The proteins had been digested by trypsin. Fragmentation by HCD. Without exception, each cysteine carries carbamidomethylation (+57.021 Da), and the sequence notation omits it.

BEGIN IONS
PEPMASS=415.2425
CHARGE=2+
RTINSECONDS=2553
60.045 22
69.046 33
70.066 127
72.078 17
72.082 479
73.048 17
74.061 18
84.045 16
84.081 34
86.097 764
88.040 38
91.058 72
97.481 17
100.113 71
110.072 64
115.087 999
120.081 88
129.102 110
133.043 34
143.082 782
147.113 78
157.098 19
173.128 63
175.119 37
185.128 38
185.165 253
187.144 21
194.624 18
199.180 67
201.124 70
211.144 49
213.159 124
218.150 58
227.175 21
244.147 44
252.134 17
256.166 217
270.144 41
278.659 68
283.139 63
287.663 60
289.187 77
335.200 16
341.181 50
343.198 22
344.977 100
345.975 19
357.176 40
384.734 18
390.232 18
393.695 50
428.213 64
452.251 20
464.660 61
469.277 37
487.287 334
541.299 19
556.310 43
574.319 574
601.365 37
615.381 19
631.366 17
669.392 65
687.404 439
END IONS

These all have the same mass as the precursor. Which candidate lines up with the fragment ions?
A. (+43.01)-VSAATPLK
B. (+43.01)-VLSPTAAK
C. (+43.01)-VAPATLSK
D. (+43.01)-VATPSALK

B fits best.

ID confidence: confident
Fragment annotation:
- 60.045: imm(S)
- 70.066: imm(P)
- 72.082: imm(V)
- 74.061: imm(T)
- 84.081: imm(K-NH3)
- 86.097: imm(L/I)
- 115.087: a1
- 129.102: y1-H2O
- 143.082: b1
- 147.113: y1
- 201.124: y2-NH3
- 218.150: y2
- 244.147: y5^2+
- 252.134: internal PTA-H2O
- 256.166: b2
- 270.144: internal PTA
- 278.659: y6-H2O^2+
- 287.663: y6^2+
- 289.187: y3
- 335.200: y7-H2O^2+
- 341.181: internal PTAA
- 343.198: b3
- 357.176: internal SPTA
- 390.232: y4
- 469.277: y5-H2O
- 487.287: y5
- 541.299: b5
- 556.310: y6-H2O
- 574.319: y6
- 669.392: y7-H2O
- 687.404: y7